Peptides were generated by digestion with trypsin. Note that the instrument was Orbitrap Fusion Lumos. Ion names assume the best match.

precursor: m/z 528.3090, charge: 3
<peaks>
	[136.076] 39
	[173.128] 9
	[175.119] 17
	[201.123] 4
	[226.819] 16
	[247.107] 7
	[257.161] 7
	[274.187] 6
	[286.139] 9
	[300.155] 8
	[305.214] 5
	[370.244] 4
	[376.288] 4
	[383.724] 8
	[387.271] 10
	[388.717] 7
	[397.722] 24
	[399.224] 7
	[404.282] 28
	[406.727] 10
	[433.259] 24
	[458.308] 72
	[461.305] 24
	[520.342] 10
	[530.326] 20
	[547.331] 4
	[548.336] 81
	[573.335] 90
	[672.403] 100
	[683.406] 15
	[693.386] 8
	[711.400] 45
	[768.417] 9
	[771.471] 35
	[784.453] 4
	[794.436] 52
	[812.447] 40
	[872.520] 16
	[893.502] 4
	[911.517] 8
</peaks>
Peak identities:
136.08,imm(Y)
173.13,int. TV-28
175.12,y(1)
201.12,int. TV
257.16,y(2)-17
274.19,y(2)
286.14,int. VDA
300.16,int. DAL
305.21,whole tag
370.24,y(3)-17
376.29,a(1)
387.27,y(3)
399.22,int. VDAL
404.28,b(1)
458.31,y(4)
461.31,b(2)
520.34,a(3)
530.33,b(3)-18
548.34,b(3)
573.34,y(5)
672.40,y(6)
683.41,a(4)
693.39,b(4)-18
711.40,b(4)
771.47,y(7)
784.45,a(5)
794.44,b(5)-18
812.45,b(5)
872.52,y(8)
893.50,b(6)-18
911.52,b(6)
Best hit: (+304.21)-VGSYTVVDALVR (0.99)
Mods: a TMTpro tag on the N-terminus
Formula: C65[13C]7H120N16[15N]2O21
Error: +0.0 ppm
Explained intensity: 88%
Cleavages seen: 11 of 11
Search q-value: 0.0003
Order taken from the database: none